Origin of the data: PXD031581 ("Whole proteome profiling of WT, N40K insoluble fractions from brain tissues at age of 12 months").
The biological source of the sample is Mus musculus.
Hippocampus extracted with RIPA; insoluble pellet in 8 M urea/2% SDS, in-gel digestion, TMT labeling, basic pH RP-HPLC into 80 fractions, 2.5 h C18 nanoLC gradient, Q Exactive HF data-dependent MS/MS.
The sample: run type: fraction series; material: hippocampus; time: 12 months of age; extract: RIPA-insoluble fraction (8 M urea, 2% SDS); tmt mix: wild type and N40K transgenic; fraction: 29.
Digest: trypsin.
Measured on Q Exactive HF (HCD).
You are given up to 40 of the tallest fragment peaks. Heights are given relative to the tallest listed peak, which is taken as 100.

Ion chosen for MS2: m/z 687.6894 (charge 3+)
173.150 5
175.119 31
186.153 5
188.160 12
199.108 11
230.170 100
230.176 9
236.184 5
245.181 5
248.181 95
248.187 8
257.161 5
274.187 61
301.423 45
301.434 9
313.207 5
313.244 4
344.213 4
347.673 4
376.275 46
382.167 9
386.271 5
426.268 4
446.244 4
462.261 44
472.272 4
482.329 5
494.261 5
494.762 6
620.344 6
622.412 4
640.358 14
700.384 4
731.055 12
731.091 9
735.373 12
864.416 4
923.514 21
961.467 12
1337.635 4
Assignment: [TMT6plex]-RIPM[Oxidation]EDIPEDEDK[TMT6plex] [90%]
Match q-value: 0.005; Taxon: Mus musculus; Precursor neutral mass: 2060.046 Da; Stretches of unproven order: I2-D6, E11-D12
Fragment annotation:
230.17 → intact tag
376.28 → y1
386.27 → b1
482.33 → b2-17
494.26 → b6^2
494.76 → b6^2 13C
620.34 → y3
735.37 → y4
864.42 → y5
923.51 → b6-64
961.47 → y6